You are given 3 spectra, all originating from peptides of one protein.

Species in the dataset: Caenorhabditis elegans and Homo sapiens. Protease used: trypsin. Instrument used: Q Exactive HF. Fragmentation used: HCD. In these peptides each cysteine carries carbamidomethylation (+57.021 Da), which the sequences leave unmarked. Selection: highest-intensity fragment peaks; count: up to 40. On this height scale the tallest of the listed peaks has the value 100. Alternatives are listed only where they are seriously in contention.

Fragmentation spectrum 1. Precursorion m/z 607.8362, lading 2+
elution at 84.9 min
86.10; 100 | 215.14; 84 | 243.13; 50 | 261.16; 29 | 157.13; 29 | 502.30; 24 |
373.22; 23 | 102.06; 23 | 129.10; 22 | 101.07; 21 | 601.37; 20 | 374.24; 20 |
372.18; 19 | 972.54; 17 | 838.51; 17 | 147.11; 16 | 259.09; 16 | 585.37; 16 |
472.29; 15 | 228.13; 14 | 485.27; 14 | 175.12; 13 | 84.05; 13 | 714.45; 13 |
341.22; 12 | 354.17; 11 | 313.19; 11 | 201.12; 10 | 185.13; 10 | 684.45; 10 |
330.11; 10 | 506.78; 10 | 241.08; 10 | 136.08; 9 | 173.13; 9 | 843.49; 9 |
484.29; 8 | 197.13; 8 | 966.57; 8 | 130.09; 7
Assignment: LEEELVQINK
How sure: almost certain
Annotated peaks: y1 147.11 | y2 261.16 | y3 374.24 | y4 502.30 | y5 601.37 | y6 714.45 | y7 843.49 | y8 972.54 | b2 243.13 | b3 372.18 | y1-18 129.10 | y1-17 130.09 | y4-18 484.29 | y4-17 485.27 | b3-18 354.17 | a2 215.14 | internal VQ 228.13 | internal EE-18 241.08 | internal EE 259.09 | internal LVQ 341.22 | immonium E-18 84.05 | immonium L/I 86.10 | immonium Q 101.07 | immonium E 102.06

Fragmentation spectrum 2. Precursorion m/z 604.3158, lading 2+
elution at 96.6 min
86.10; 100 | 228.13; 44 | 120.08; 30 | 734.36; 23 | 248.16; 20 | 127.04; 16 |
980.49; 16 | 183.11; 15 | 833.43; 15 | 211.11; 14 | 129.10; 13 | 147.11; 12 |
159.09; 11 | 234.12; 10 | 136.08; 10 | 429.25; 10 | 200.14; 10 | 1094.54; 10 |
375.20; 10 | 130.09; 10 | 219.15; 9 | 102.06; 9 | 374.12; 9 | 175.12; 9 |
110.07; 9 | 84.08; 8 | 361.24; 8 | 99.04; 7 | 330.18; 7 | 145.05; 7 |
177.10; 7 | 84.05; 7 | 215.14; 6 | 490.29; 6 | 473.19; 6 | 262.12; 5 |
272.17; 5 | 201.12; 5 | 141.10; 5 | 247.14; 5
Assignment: INFVEDEITK
How sure: almost certain
Annotated peaks: y1 147.11 | y2 248.16 | y3 361.24 | y4 490.29 | y6 734.36 | y7 833.43 | y8 980.49 | y9 1094.54 | b2 228.13 | b3 375.20 | y1-18 129.10 | y1-17 130.09 | b2-17 211.11 | a2 200.14 | internal IT 215.14 | internal FV-28 219.15 | internal NF-28 234.12 | internal FV 247.14 | internal NF 262.12 | internal EDE 374.12 | internal VEDE 473.19 | immonium E-18 84.05 | immonium K-17 84.08 | immonium L/I 86.10 | immonium E 102.06 | immonium F 120.08

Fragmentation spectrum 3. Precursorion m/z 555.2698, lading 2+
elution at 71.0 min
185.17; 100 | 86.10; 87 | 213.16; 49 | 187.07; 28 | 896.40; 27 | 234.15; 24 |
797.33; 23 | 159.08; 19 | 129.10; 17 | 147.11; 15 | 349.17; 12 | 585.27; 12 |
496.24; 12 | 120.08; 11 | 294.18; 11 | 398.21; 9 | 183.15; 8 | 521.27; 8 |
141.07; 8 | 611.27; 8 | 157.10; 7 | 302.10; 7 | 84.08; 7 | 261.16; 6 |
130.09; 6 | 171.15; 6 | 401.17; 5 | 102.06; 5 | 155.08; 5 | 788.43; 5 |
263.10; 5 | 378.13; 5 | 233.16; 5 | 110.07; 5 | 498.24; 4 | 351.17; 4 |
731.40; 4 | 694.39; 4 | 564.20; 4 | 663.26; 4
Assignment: GEAGPISFGM[Oxidation]K
How sure: almost certain
Annotated peaks: y1 147.11 | y3 351.17 | y4 498.24 | y5 585.27 | y7^2 398.21 | b2 187.07 | y1-18 129.10 | y1-17 130.09 | y5-64 521.27 | y7-64 731.40 | y8-64 788.43 | a2 159.08 | immonium K-17 84.08 | immonium L/I 86.10 | immonium E 102.06 | immonium F 120.08
Probably co-isolated: IVVGEDFDSK [z=2] - b2 213.16 | y2 234.15 | y3 349.17 | y4 496.24 | y5 611.27 | y7 797.33 | y8 896.40

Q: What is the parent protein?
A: V-type proton ATPase 116 kDa subunit a 3 (vha-6, G5EGP4, Caenorhabditis elegans).

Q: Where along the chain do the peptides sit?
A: INFVEDEITK (65-74), LEEELVQINK (104-113), GEAGPISFGMK (157-167).

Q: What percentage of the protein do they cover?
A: 31 of 865 residues; coverage 4%.